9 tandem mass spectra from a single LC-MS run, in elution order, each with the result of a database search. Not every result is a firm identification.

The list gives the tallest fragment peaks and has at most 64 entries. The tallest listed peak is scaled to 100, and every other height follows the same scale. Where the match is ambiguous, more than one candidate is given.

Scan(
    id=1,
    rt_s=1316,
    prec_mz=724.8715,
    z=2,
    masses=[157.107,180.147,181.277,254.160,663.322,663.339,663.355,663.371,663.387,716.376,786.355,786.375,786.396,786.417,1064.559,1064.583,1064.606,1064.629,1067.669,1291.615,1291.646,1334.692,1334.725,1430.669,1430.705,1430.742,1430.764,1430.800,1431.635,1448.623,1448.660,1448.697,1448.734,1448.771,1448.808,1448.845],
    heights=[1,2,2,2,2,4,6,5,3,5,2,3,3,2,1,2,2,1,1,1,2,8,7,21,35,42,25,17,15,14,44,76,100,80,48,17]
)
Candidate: RPRSSSDNRNFL, 0.60
Peak assignments: b2 at 254.160; y5 at 663.355; b7 at 786.375; p at 1448.734

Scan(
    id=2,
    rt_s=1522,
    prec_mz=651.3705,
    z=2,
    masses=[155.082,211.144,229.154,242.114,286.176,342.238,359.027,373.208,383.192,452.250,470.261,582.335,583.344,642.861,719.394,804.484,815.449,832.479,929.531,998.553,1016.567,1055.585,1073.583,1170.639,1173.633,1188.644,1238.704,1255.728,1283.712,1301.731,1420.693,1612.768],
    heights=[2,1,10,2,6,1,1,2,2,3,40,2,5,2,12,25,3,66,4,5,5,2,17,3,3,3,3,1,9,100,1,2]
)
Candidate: KPRAEHIPSGPL, 0.99
Modifications: none; Explained intensity: 92%; Protein: Protein PRRC2C (PRRC2C, Q9Y520); Position in protein: 1225-1236
Peak assignments: int. GP at 155.082; y2-H2O at 211.144; y2 at 229.154; int. PSG at 242.114; y3 at 286.176; y4 at 373.208; y5-H2O at 452.250; y5 at 470.261; b5 at 582.335; y6 at 583.344; p-NH3 2+ at 642.861; b6 at 719.394; a7 at 804.484; b7-NH3 at 815.449; b7 at 832.479; b8 at 929.531; b9-H2O at 998.553; b9 at 1016.567; b10 at 1073.583; b11 at 1170.639; y11 at 1173.633; p at 1301.731

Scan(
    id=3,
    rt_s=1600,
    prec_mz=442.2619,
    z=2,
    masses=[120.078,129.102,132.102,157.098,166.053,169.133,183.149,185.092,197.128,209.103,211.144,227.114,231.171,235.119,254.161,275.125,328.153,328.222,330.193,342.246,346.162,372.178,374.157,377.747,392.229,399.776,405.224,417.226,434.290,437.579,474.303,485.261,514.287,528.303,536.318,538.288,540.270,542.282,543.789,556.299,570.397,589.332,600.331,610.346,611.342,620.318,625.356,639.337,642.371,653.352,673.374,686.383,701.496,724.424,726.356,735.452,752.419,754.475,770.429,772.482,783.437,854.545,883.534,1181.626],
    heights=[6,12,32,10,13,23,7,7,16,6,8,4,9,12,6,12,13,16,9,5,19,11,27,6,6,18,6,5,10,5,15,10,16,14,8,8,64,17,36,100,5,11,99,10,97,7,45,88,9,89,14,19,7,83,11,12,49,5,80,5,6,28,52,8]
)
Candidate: IPHHAPVL, 0.98
Modifications: none; Explained intensity: 52%; Protein: Nucleoporin NUP188 (NUP188, Q5SRE5); Position in protein: 316-323
Peak assignments: y1 at 132.102; a2 at 183.149; b2 at 211.144; y2 at 231.171; y3 at 328.222; b3-H2O at 330.193; int. HHA at 346.162; int. PHH at 372.178; int. HAPV at 405.224; b4 at 485.261; a5 at 528.303; y5 at 536.318; b5-H2O at 538.288; int. PHHAP at 540.270; b5 at 556.299; a6 at 625.356; int. PHHAPV at 639.337; b6 at 653.352; y6 at 673.374; a7 at 724.424; b7 at 752.419; y7 at 770.429
Likely interfering peptide: KPRYPPDSVRL, 3+, precursor 443.26. Ions: y4 at 474.303; y5 at 589.332; b5 at 642.371; y6 at 686.383; y7 at 783.437

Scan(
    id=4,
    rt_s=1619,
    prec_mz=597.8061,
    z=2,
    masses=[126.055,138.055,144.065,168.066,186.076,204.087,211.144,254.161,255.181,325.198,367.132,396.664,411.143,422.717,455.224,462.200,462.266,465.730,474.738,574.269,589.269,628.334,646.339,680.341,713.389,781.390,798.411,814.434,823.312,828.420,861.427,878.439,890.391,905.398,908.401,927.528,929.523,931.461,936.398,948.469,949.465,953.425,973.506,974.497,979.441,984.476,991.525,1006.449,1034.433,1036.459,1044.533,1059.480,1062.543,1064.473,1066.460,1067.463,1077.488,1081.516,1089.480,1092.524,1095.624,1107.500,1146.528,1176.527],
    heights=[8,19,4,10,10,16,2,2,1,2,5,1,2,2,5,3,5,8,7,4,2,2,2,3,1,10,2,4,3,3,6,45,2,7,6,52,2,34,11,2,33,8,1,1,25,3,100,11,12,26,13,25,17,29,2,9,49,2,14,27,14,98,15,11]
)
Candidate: not identified

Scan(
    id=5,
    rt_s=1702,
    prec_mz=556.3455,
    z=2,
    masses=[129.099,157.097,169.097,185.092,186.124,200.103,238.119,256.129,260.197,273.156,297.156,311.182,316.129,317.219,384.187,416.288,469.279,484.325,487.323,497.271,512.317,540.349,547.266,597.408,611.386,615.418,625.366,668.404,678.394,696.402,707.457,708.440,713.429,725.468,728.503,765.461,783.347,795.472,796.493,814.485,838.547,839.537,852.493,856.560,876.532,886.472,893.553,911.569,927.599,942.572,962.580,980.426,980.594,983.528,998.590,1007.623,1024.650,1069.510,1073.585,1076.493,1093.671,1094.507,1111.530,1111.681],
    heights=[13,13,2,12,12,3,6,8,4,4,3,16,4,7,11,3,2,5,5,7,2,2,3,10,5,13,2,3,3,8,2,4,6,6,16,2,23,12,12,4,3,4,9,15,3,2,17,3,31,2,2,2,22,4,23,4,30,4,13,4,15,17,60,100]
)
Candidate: SPAQIKAVGKL, 0.99
Modifications: none; Explained intensity: 54%; Protein: E1A-binding protein p400 (EP400, Q96L91); Position in protein: 2802-2812
Peak assignments: a2 at 157.097; b2 at 185.092; b3-H2O at 238.119; b3 at 256.129; y2 at 260.197; int. PAQ at 297.156; y3 at 317.219; b4 at 384.187; y4 at 416.288; a5 at 469.279; y5 at 487.323; b5 at 497.271; y6 at 615.418; b6 at 625.366; a7 at 668.404; b7-H2O at 678.394; b7 at 696.402; y7 at 728.503; b8 at 795.472; y8-NH3 at 839.537; b9 at 852.493; y8 at 856.560; y9 at 927.599; b10-H2O at 962.580; b10 at 980.594; y10-NH3 at 1007.623; y10 at 1024.650; p at 1111.681

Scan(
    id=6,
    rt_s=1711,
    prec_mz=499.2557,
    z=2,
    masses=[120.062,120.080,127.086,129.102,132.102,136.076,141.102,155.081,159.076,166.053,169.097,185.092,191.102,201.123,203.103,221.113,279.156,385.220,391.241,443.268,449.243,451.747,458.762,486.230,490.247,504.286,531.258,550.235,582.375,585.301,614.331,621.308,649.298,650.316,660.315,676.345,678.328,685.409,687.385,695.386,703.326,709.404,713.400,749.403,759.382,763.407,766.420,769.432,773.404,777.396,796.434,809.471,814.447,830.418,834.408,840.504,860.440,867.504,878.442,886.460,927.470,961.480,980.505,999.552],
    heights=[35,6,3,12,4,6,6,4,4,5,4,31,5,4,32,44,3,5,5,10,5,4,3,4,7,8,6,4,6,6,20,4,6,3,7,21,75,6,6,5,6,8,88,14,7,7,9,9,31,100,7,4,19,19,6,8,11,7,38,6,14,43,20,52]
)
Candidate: KPM[Oxidation]ASFVTT, 0.90
Modifications: oxidation on M3; Explained intensity: 50%; Protein: E3 ubiquitin-protein ligase TRIM37 (TRIM37, O94972); Position in protein: 254-262
Peak assignments: imm F at 120.080; y2-H2O at 203.103; y2 at 221.113; y4-H2O at 449.243; p-H2O 2+ at 490.247; b5 at 531.258; int. PM[Oxidation]ASF at 550.235; b6-CH4SO at 614.331; int. PM[Oxidation]ASFV at 649.298; b6-H2O at 660.315; b6 at 678.328; b7-CH4SO at 713.400; a7 at 749.403; b7-H2O at 759.382; b7 at 777.396; b8-CH4SO at 814.447; b8-H2O at 860.440; b8 at 878.442

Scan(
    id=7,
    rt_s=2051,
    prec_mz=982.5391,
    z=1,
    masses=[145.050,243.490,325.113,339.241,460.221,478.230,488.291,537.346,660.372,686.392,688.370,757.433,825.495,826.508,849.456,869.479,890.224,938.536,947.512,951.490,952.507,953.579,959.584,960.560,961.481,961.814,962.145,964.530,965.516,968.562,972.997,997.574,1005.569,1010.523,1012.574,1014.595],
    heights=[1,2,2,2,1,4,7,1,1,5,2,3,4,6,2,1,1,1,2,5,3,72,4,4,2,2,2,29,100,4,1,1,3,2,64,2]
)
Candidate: QPAPTPLKM, 0.90
Modifications: none; Explained intensity: 44%; Protein: Sterol regulatory element-binding protein 1 (SREBF1, P36956); Position in protein: 101-109
Peak assignments: int. PLK at 339.241; b5-NH3 at 478.230; y4 at 488.291; y6 at 686.392; b7-NH3 at 688.370; y7 at 757.433; p-H2O at 964.530; p-NH3 at 965.516

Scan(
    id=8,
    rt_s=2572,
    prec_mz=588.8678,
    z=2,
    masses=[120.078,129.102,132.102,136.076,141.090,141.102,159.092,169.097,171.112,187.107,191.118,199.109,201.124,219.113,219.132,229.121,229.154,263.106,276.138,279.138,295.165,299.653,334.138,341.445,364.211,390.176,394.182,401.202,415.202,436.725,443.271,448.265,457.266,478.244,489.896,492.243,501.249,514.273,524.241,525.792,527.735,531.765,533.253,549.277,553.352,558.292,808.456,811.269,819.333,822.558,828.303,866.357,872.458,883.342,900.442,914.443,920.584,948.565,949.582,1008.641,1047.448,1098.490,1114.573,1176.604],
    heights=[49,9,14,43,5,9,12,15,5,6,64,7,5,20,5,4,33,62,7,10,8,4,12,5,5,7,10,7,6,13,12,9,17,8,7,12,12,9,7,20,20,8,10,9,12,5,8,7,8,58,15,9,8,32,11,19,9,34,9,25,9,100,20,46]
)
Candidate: APWPVRKIPL, 0.85
Modifications: none; Explained intensity: 17%; Protein: Cleavage and polyadenylation specificity factor subunit 1 (CPSF1, Q10570); Position in protein: 1009-1018
Peak assignments: y1 at 132.102; a2 at 141.102; imm W at 159.092; b2 at 169.097; y2 at 229.154; y9 2+ at 553.352; y7 at 822.558; y8 at 1008.641

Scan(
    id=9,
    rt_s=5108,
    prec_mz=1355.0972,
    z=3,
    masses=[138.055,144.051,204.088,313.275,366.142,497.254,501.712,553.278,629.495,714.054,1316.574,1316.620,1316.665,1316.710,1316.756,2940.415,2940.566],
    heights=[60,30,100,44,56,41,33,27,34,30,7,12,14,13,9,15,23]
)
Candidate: unidentified

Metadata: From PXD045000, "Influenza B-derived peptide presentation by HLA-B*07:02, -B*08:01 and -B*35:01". The sample material stems from Homo sapiens. Cryomilled cell lysis, HLA-I immunoaffinity purification with W6/32, acid elution, RP-HPLC fractionation pooled into 9 pools, iRT peptides spiked; DDA LC-MS/MS on Q Exactive Plus. Recorded for this sample: strain: C1R.B*07:02; material: B-lymphoblastoid cells; genotype: transfected with HLA-B*07:02; treatment: uninfected; extract: HLA class I peptides immunopurified with W6/32 antibody; fraction: pool 4. Undigested sample; no protease applied.